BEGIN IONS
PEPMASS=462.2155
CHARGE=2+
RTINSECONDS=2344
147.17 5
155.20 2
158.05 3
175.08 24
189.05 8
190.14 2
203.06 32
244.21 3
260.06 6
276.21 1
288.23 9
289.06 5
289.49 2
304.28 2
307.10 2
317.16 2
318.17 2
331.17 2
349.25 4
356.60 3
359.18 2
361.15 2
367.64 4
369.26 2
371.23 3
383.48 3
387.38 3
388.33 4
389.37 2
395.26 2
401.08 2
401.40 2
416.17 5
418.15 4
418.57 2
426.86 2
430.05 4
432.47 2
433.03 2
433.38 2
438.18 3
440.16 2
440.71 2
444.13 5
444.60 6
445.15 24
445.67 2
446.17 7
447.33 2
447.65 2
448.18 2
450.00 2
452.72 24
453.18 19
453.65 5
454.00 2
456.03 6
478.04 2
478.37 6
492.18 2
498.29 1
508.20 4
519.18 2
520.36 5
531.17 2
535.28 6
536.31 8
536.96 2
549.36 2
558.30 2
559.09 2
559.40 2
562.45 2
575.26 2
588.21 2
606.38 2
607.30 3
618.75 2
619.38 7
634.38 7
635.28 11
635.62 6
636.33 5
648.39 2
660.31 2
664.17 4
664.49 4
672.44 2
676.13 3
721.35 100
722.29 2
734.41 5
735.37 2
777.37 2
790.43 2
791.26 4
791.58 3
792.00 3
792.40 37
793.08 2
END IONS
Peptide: MAGWETTK, 99%
Modifications: none | Error: -5.8 ppm | Intensity explained: 41% | Cleavages seen: 5 of 7 | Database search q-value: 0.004 | Protein match: Uncharacterized protein (AB1Y20_009366, A0AB34K5G8) | Location: 106-113 | Measured neutral mass: 922.416 Da | Order taken from the database: W4-E5
Assigned peaks:
ion	m/z
y1	147.17
y3	349.25
y6	721.35
y7	792.40
b2	203.06
b3	260.06
a2	175.08
precursor-H2O(2+)	453.18
y6 M+1	722.29

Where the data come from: Biological source: Prymnesium parvum. Conditions of this sample: strain: 12B1; material: lyophilized cell pellet; extract: tryptic peptides (urea/SDS lysate). The protease here was trypsin. Instrument used: Orbitrap Fusion. Fragmentation used: CID. MS2 resolution: low (0.5 m/z tolerance).